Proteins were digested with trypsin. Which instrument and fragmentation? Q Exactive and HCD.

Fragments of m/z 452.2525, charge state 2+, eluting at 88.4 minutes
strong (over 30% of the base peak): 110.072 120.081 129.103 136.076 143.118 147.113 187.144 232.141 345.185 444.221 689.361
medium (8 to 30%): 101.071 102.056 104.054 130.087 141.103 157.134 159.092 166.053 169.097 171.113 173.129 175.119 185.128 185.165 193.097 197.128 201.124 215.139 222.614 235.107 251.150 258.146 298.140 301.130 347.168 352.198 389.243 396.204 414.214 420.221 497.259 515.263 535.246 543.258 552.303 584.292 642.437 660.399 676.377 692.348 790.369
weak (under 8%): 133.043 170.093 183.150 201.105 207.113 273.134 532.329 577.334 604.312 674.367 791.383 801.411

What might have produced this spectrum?
TLHYLEK, probable

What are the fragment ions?
147.113 = y1 +K, 389.243 = y3 +LE, 552.303 = y4 +Y, 689.361 = y5 +H, 345.185 = y5++, 215.139 = b2 +TL, 352.198 = b3 +H, 515.263 = b4 +Y, 129.103 = y1-H2O, 130.087 = y1-NH3, 258.146 = y2-H2O, 197.128 = b2-H2O, 187.144 = a2, 414.214 = internal-LHY, 543.258 = internal-HYLE, 102.056 = immonium E, 110.072 = immonium H, 136.076 = immonium Y

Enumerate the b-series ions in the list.
b2, b3 and b4.

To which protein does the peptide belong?
Microtubule associated protein 1S (MAP1S, A0A8V1AF10, Gallus gallus), residues 368 to 374 (not unique: other genes encoding it, 2).